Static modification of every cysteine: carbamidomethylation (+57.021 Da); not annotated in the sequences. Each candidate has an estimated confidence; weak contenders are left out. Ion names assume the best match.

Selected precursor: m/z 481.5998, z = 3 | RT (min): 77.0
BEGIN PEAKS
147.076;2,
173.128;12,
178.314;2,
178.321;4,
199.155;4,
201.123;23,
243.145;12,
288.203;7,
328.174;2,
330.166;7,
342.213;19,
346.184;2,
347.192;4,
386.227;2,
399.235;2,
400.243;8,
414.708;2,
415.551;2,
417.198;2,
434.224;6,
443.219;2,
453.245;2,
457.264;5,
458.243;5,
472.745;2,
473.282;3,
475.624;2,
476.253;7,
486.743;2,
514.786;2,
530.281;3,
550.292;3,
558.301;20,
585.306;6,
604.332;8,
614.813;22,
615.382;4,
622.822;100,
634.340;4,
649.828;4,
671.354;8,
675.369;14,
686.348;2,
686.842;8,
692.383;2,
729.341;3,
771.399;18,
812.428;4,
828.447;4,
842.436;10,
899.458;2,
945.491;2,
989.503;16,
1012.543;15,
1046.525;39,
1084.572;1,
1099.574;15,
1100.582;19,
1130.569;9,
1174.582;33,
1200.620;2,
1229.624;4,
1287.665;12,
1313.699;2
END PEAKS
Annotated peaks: 585.306 = y12-H2O(2+); 615.382 = y6; 729.341 = b8; 1084.572 = z11; 1100.582 = y11; 1200.620 = c13; 1313.699 = c14
Rank 1: AALSDEAAVGGLQIK
Match confidence: moderate
Other possibilities: AALSDEAAVGGLQLK [very low]
Precursor neutral mass: 1441.778 Da
Probable second peptide in the scan: SLESLSHAFGQIR, 3+, precursor 482.26. Ions: 201.123 = b2; 288.203 = y2; 330.166 = b3; 417.198 = b4; 473.282 = y4; 530.281 = b5; 828.447 = y7

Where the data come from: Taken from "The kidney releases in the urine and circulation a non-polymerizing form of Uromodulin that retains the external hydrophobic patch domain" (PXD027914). The sample: organism: Homo sapiens; method: Orbitrap Fusion Lumos, trypsin digest, EThcD. enzyme=trypsin. Precursor fragmentation: EThcD.